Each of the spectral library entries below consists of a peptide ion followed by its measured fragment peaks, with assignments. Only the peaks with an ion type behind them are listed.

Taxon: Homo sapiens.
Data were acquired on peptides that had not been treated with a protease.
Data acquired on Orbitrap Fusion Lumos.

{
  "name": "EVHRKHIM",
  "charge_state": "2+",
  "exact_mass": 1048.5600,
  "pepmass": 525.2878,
  "m_z": [201.123, 263.141, 400.199, 632.362, 650.372, 684.396, 769.419, 787.431, 821.457, 872.518, 882.502, 900.513, 920.520, 1049.565],
  "rel_int": [2, 3, 3, 1, 6, 1, 15, 8, 16, 11, 14, 20, 5, 100],
  "label": ["a2", "y2", "y3", "b5-H2O", "b5", "y5", "b6-H2O", "b6", "y6", "a7", "b7-H2O", "b7", "y7", "precursor"]
}
Posterior probability: 99%

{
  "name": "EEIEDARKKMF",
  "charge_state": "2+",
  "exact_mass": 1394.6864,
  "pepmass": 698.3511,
  "m_z": [231.097, 259.092, 297.125, 633.827, 780.453, 895.477, 971.477, 1024.520, 1081.556, 1099.566, 1137.602, 1212.600, 1230.607, 1395.690],
  "rel_int": [1, 3, 1, 1, 1, 2, 2, 5, 4, 7, 7, 7, 10, 100],
  "label": ["a2", "b2", "y2", "y10++", "y6", "y7", "b8", "y8", "b9-H2O", "b9", "y9", "b10-H2O", "b10", "precursor"]
}
Posterior probability: 99%